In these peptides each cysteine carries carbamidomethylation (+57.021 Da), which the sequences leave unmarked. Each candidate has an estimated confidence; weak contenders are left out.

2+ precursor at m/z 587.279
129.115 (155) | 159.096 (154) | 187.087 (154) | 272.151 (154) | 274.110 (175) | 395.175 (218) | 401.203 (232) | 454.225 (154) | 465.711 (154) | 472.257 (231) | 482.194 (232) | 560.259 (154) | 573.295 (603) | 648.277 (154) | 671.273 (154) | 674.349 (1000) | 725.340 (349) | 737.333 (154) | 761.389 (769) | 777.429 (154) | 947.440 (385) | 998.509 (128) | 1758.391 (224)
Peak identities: 129.115 (immonium R) | 395.175 (b(3)-H2O) | 401.203 (y(3)) | 454.225 (y(4)-H2O) | 465.711 (y(8)-NH3^2) | 472.257 (y(4)) | 482.194 (b(4)-H2O) | 573.295 (y(5)) | 674.349 (y(6)) | 761.389 (y(7)) | 947.440 (y(8))
First choice: EPWSTTAPER - very high, 99%
Chemical formula: C51H76N14O18
Calculated mass: 1172.5462 Da
Explained intensity: 66%
Backbone bonds with an ion: 6 of 9
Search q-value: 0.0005
Source protein: Transporter, major facilitator family protein (X801_03942, A0A1S8X0M9)
Protein positions: 288-297
Species: Opisthorchis viverrini
Residues whose order the peaks leave open: E1-P2, P8-R10

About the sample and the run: Species sampled: Opisthorchis viverrini. Recorded for this sample: material: 120k extracellular vesicles from adult worm excretory/secretory products; medium: RPMI 1640 with 1% glucose; extract: intravesicular cargo proteins (sonication release); fraction: gel slice 3. For digestion, trypsin was used. The mass spectrometer used for acquisition was TripleTOF 6600.